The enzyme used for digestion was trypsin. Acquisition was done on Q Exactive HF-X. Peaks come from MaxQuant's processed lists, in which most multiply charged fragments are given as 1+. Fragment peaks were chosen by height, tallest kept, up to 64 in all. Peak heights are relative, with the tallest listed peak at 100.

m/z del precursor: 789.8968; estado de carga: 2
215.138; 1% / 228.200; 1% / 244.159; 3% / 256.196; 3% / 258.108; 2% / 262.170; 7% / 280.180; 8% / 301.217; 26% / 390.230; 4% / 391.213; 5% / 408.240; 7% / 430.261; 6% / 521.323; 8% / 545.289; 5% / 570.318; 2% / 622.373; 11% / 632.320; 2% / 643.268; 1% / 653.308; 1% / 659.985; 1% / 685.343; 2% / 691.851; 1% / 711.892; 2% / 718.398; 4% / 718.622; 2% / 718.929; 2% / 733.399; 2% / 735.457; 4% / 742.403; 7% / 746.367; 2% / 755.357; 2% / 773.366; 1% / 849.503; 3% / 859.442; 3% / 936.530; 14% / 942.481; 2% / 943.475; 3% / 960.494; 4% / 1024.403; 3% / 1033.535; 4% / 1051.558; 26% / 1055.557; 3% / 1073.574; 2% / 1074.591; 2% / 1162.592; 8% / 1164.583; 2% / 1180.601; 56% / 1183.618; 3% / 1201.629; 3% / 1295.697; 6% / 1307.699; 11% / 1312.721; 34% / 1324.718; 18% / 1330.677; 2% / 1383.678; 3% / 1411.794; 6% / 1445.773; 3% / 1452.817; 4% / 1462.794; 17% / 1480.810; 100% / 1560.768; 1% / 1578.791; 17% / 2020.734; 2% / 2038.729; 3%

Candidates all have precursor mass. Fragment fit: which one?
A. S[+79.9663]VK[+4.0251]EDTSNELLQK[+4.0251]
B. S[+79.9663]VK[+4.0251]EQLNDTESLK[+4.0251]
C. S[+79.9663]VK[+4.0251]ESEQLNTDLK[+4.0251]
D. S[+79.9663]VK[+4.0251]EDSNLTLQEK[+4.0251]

Candidate D, S[+79.9663]VK[+4.0251]EDSNLTLQEK[+4.0251].

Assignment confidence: 99%
Peak labels: 215.14: internal LT; 258.11: internal QE; 262.17: y2-H2O; 280.18: y2; 301.22: b3-H3PO4; 390.23: y3-H2O; 391.21: y3-NH3; 408.24: y3; 430.26: b4-H3PO4; 521.32: y4; 545.29: b5-H3PO4; 622.37: y5; 632.32: b6-H3PO4; 643.27: b5; 735.46: y6; 746.37: b7-H3PO4; 849.50: y7; 859.44: b8-H3PO4; 936.53: y8; 960.49: b9-H3PO4; 1051.56: y9; 1073.57: b10-H3PO4; 1162.59: y10-H2O; 1180.60: y10; 1201.63: b11-H3PO4; 1295.70: y11-NH3; 1312.72: y11; 1330.68: b12-H3PO4; 1411.79: y12; 1578.79: parent